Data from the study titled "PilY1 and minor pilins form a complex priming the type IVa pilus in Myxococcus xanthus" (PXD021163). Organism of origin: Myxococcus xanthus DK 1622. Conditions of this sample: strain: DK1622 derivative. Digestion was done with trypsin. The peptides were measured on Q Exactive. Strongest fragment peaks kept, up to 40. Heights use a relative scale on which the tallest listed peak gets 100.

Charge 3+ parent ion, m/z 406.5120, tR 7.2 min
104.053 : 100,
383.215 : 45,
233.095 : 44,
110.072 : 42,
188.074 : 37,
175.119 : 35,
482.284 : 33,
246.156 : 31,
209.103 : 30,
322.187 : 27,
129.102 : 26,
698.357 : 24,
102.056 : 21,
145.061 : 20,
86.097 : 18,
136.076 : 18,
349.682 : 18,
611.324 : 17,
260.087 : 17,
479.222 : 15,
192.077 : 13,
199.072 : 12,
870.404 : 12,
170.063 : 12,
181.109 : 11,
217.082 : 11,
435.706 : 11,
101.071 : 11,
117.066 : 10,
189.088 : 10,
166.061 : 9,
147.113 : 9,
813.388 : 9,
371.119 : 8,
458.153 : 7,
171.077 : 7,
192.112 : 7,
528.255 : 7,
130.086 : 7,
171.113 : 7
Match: MESGDSEVHAR - 99%
Modifications: none | Mass error: -0.1 ppm | Bond coverage: 9 of 10 | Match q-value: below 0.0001 | From protein: Peptidylprolyl cis-trans isomerase (MXAN_0468, Q1DF35) | Residues: 173-183 | Organism: Myxococcus xanthus | Order not shown by the fragments: M1-E2
Ions assigned: 102.056 imm E, 104.053 imm M, 110.072 imm H, 117.066 internal-SG-CO, 145.061 internal-SG, 175.119 y1, 181.109 internal-HA-CO, 189.088 internal-ES-CO, 192.112 y3(2+), 199.072 internal-ES-H2O, 209.103 internal-HA, 217.082 internal-ES, 233.095 a2, 246.156 y2, 260.087 internal-SGD, 349.682 y6(2+), 383.215 y3, 435.706 y8(2+), 479.222 y9(2+), 482.284 y4, 611.324 y5, 698.357 y6, 813.388 y7, 870.404 y8